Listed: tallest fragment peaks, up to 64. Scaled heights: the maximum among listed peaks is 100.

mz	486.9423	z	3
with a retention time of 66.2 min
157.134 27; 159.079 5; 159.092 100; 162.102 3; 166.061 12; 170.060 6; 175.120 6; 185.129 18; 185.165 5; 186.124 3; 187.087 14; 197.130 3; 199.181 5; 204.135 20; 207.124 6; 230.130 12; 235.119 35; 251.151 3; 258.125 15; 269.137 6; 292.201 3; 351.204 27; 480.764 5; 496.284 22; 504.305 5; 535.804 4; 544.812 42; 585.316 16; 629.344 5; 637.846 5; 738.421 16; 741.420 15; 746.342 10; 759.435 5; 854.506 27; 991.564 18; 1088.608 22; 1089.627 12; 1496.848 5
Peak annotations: [(159.092, "imm W"), (544.812, "y9++"), (235.119, "int PH"), (157.134, "a2"), (854.506, "y7"), (1088.608, "y9"), (496.284, "y8++"), (185.129, "b2"), (991.564, "y8"), (741.420, "y6"), (258.125, "int AW"), (230.130, "int AW-CO"), (175.120, "y1"), (207.124, "int PH-CO"), (629.344, "y10-NH3++"), (637.846, "y10++"), (251.151, "int HL")]
Best candidate: IAWPHLKPHFGR, probability 99%
PTMs: none
Elemental formula: C71H103N21O13
Monoisotopic mass: 1457.8044 Da
Precursor error: +0.4 ppm
Share of listed intensity explained: 67%
From protein: Plastocyanin-like domain-containing protein (NITMOv2_4529, A0A0K2GIY6)
Position in protein: 668-679
Order not fixed by the main ion series: I1-A2, K7-G11

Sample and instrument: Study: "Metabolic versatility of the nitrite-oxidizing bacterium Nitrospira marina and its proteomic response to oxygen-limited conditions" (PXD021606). The sample is from Nitrospira marina Nb-295. The proteins had been digested by trypsin. The measurements were made on Q Exactive.